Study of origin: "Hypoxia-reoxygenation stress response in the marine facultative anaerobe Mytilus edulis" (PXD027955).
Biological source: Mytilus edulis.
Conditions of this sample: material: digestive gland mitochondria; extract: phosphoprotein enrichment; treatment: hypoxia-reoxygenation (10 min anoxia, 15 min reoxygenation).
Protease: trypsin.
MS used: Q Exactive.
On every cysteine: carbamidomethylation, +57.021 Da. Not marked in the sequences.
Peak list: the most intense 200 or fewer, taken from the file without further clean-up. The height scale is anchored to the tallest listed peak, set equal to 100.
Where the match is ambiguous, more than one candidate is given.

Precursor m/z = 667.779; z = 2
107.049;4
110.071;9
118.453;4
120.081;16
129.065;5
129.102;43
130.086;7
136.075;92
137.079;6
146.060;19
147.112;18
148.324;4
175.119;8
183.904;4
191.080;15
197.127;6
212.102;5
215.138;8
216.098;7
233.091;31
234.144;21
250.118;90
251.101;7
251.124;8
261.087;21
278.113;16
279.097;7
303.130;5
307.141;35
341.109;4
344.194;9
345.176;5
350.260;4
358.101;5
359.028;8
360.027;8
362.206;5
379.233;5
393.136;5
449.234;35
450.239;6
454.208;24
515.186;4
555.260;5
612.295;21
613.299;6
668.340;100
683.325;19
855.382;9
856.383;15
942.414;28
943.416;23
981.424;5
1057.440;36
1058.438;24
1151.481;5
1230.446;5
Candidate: NYDSGN(deam)AYSQSK
Match probability: 0.98
Organism: Mytilus edulis
Ion assignments:
mz,ion
129.10,y1-H2O
130.09,y1-NH3
136.08,imm. Y
137.08,imm. Y M+1
147.11,y1
216.10,internal SQ
233.09,internal YS-H2O
234.14,y2
250.12,a2
251.10,internal YS
251.12,a2 M+1
261.09,b2-NH3
278.11,b2
279.10,internal YD
303.13,internal SQS
344.19,y3-H2O
345.18,y3-NH3
362.21,y3
393.14,b3
449.23,y4
450.24,y4 M+1
612.30,y5
613.30,y5 M+1
855.38,y8
942.41,y9
943.42,y9 M+1
1057.44,y10
1058.44,y10 M+1